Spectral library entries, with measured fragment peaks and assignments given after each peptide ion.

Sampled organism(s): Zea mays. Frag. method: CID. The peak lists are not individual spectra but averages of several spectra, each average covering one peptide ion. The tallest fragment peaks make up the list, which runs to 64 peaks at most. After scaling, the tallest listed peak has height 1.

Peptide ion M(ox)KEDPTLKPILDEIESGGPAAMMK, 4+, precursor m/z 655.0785
240.133;0.06 (internal PAA)
276.135;0.06 (b2)
374.220;0.07
398.212;0.08
400.211;0.07
419.194;0.07
428.242;0.09 (b11³⁺)
439.767;0.07
475.268;0.06
480.217;0.09 (y4)
482.199;0.06
520.203;0.17 (b4)
551.262;0.16 (y5)
551.299;0.06
552.237;0.07
552.242;0.05
569.296;0.07
569.313;0.11
569.319;0.07
585.306;0.06 (b10²⁺)
586.312;0.08
594.307;0.07
598.349;0.14
634.777;0.09
639.324;0.07
641.851;0.15 (b11²⁺)
646.327;0.07
646.370;0.09
648.315;0.12 (y6)
649.307;0.11
651.314;0.07
667.258;0.06
669.278;0.39
669.391;0.20
696.382;0.06
699.358;0.13
699.364;0.15 (b12²⁺)
699.855;0.19 (b12²⁺ M+1)
705.332;0.08 (y7)
708.320;0.07
749.880;0.16
754.873;0.07 (b13-H2O²⁺)
762.351;0.21 (y8)
763.875;0.34 (b13²⁺)
764.383;0.47 (b13²⁺ M+1)
765.363;0.07
765.401;0.08
774.922;0.07
782.365;0.19
789.363;0.05
812.935;0.06
813.381;0.06 (b7-H2O)
820.938;0.07
839.375;1.00
849.382;0.34 (y9)
896.470;0.14
952.459;0.18
953.483;0.08
954.471;0.10
959.477;0.09 (b8)
960.412;0.09 (y10-H2O)
973.479;0.06
978.426;0.18 (y10)
1209.604;0.06
Confidence: 99%